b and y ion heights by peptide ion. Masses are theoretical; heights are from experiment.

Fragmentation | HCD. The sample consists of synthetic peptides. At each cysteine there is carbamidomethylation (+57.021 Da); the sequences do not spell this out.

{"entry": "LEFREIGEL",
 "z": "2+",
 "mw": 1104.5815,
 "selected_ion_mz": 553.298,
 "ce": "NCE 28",
 "mass": [132.102, 243.134, 261.145, 318.166, 338.177, 394.719, 423.229, 487.751, 546.303, 675.346, 716.394, 788.430, 845.452, 863.462, 974.494, 992.505],
 "rel": [45, 57, 3, 7, 2, 1, 3, 10, 7, 14, 10, 47, 56, 85, 100, 30],
 "ion": ["y1", "b2", "y2", "y3", "b5++", "b6++", "b7++", "b8++", "b4", "b5", "y6", "b6", "b7", "y7", "b8", "y8"]}

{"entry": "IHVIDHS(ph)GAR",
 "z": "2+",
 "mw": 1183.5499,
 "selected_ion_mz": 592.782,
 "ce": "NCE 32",
 "mass": [175.119, 251.150, 303.178, 350.219, 536.240, 835.346, 934.414],
 "rel": [31, 100, 22, 56, 15, 21, 24],
 "ion": ["y1", "b2", "y3", "b3", "y9++", "y7", "y8"]}

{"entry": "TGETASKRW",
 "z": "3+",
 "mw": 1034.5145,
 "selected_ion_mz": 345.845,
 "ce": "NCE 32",
 "mass": [159.076, 288.119, 288.666, 324.185, 361.198, 374.709, 467.741, 489.293, 576.325, 647.362, 748.410],
 "rel": [60, 15, 15, 23, 16, 39, 14, 21, 100, 83, 71],
 "ion": ["b2", "b3", "y4++", "y5++", "y2", "y6++", "y8++", "y3", "y4", "y5", "y6"]}

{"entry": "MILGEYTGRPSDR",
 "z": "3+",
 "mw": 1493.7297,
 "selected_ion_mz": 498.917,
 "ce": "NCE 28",
 "mass": [175.119, 245.132, 474.231, 476.236, 540.757, 569.268, 625.810, 682.352],
 "rel": [4, 10, 1, 3, 3, 30, 100, 15],
 "ion": ["y1", "b2", "y4", "y8++", "y9++", "y10++", "y11++", "y12++"]}

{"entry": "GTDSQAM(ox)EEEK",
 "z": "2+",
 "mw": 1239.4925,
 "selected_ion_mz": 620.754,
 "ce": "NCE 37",
 "mass": [147.113, 159.076, 274.103, 276.155, 341.142, 361.135, 405.198, 534.241, 681.276, 752.313, 880.372, 967.404, 1082.431],
 "rel": [40, 50, 15, 45, 14, 13, 26, 39, 49, 100, 16, 26, 19],
 "ion": ["y1", "b2", "b3", "y2", "y5++", "b4", "y3", "y4", "y5", "y6", "y7", "y8", "y9"]}

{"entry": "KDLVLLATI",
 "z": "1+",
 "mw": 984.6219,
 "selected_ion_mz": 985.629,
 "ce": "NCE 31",
 "mass": [233.150, 244.129, 357.213, 456.282, 569.366, 682.450, 753.487, 854.535],
 "rel": [4, 44, 50, 58, 100, 97, 75, 42],
 "ion": ["y2", "b2", "b3", "b4", "b5", "b6", "b7", "b8"]}

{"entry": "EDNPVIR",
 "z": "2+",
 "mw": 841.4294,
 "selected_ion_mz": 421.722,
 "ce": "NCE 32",
 "mass": [175.119, 242.666, 245.077, 288.203, 299.687, 359.120, 387.271, 484.324, 598.367, 668.325, 713.394],
 "rel": [24, 37, 9, 33, 2, 2, 27, 100, 30, 2, 11],
 "ion": ["y1", "y4++", "b2", "y2", "y5++", "b3", "y3", "y4", "y5", "b6", "y6"]}

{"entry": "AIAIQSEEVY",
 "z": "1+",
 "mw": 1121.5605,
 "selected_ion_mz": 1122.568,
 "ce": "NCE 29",
 "mass": [182.081, 185.128, 256.166, 281.150, 369.250, 497.308, 584.340, 626.267, 713.383, 754.325, 842.425, 941.494],
 "rel": [3, 39, 100, 4, 38, 17, 9, 3, 10, 4, 22, 8],
 "ion": ["y1", "b2", "b3", "y2", "b4", "b5", "b6", "y5", "b7", "y6", "b8", "b9"]}